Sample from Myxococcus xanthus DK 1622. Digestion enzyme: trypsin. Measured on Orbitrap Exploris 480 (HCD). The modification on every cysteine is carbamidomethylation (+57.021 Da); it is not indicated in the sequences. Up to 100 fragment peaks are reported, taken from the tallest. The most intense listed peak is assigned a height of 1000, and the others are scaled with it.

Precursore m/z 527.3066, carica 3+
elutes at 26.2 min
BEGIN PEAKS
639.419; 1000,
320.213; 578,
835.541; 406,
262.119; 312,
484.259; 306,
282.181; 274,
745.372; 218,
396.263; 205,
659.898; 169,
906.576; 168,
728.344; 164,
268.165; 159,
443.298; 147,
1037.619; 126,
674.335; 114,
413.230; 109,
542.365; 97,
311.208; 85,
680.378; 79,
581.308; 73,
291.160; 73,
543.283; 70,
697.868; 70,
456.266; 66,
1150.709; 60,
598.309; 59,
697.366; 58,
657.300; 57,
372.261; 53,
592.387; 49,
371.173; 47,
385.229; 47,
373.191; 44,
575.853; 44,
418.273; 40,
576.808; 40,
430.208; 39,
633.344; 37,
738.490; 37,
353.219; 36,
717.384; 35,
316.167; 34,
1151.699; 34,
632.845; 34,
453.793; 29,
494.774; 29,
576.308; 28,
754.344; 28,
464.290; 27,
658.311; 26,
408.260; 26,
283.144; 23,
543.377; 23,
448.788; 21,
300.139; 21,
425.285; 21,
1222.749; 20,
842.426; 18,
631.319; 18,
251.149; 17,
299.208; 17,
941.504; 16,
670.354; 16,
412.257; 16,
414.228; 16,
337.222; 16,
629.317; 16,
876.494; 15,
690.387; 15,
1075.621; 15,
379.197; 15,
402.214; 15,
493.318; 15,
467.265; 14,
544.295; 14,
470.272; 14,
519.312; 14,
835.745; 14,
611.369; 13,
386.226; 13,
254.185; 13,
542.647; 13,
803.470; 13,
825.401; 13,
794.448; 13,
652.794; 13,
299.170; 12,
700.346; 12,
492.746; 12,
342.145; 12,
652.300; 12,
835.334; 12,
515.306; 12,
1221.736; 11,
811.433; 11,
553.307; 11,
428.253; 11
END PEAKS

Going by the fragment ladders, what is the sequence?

Converting the precursor at m/z 527.3066 (3+) to neutral mass gives 1578.898 Da.

Stepping through the y ions from the C-terminus, beginning from water plus a proton (19.018):
y? 372.261: +353.243 = an unassigned stretch
y? 443.298: +71.037 = A
y? 542.365: +99.067 = V
y? 639.419: +97.054 = P
y? 738.490: +99.071 = V
y? 835.541: +97.051 = P
y? 906.576: +71.035 = A
y? 1037.619: +131.043 = M
y? 1150.709: +113.090 = L/I
y? 1221.736: +71.027 = A
Difference between MH+ and the last y ion: 358.17 = an unassigned stretch

The b series goes from the N-terminus, and its starting value is a proton (1.007):
b2 262.119: +261.112 = a gap consistent with F + N
b4 430.208: +168.089 = a gap consistent with A + P
b6 674.335: +244.127 = a gap consistent with F + P, or L/I + M
b7 745.372: +71.037 = A
b8 842.426: +97.054 = P
b9 941.504: +99.078 = V

Given the precursor mass, the b ion at 262.119 and the y ion at 1221.736 break bonds that are 97.06 apart: P

So far the sequence reads [261.112]PALMAPVPVA[353.243], with masses in place of the unread parts. Each L may be isoleucine.

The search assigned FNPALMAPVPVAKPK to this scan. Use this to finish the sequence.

261.112: FN, 261.111 by calculation
353.243: KPK, 353.243 by calculation
Total: 1578.896 Da calculated, 1578.898 Da from the precursor.

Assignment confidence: 99%
Annotated peaks:
| m/z | ion |
|---|---|
| 262.119 | b2 |
| 268.165 | int. APV |
| 282.181 | int. PAL |
| 299.208 | int. VAK |
| 300.139 | int. MAP |
| 316.167 | int. ALM |
| 320.213 | y6 2+ |
| 342.145 | b3-NH3 |
| 372.261 | y3 |
| 396.263 | int. PVAK |
| 402.214 | a4 |
| 418.273 | y8 2+ |
| 425.285 | y4-H2O |
| 430.208 | b4 |
| 443.298 | y4 |
| 453.793 | y9 2+ |
| 464.290 | int. PVPVA |
| 484.259 | int. PALMA |
| 519.312 | y10 2+ |
| 542.365 | y5 |
| 575.853 | y11 2+ |
| 581.308 | int. PALMAP |
| 611.369 | y12 2+ |
| 639.419 | y6 |
| 657.300 | b6-NH3 |
| 659.898 | y13 2+ |
| 674.335 | b6 |
| 728.344 | b7-NH3 |
| 738.490 | y7 |
| 745.372 | b7 |
| 825.401 | b8-NH3 |
| 835.541 | y8 |
| 842.426 | b8 |
| 906.576 | y9 |
| 941.504 | b9 |
| 1037.619 | y10 |
| 1150.709 | y11 |
| 1221.736 | y12 |